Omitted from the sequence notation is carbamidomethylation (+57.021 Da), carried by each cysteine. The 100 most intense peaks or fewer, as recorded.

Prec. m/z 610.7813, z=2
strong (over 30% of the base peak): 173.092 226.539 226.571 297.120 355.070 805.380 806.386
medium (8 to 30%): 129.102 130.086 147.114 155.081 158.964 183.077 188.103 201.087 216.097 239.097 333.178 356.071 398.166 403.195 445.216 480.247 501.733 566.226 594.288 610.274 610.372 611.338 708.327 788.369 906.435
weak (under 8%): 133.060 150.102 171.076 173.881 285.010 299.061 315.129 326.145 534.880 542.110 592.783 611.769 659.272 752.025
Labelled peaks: [(147.114, "y1 +K"), (333.178, "y3 +GE"), (480.247, "y4 +F"), (594.288, "y5 +N"), (708.327, "y6 +N"), (805.380, "y7 +P"), (403.195, "y7²⁺"), (906.435, "y8 +T"), (201.087, "b2 +EA"), (315.129, "b3 +N"), (129.102, "y1-H2O"), (130.086, "y1-NH3"), (788.369, "y7-NH3"), (501.733, "y9-H2O²⁺"), (183.077, "b2-H2O"), (297.120, "b3-H2O"), (398.166, "b4-H2O"), (173.092, "a2"), (188.103, "int(NT-CO)"), (216.097, "int(NT)"), (326.145, "int(PNN)"), (806.386, "y7 isotope")]
ID: EANTPNNFGEK - 0.99
Mods: none | Formula: C51H77N15O20 | Monoisotopic mass: 1219.5469 Da | Share of listed intensity explained: 52% | Backbone bonds with an ion: 8 of 10 | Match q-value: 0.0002 | Observed mass: 1219.548 Da

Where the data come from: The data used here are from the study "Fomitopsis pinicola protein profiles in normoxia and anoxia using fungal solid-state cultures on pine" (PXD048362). Source organism: Fomitopsis pinicola. The peptides result from digestion with trypsin. The data come from Orbitrap Exploris 480.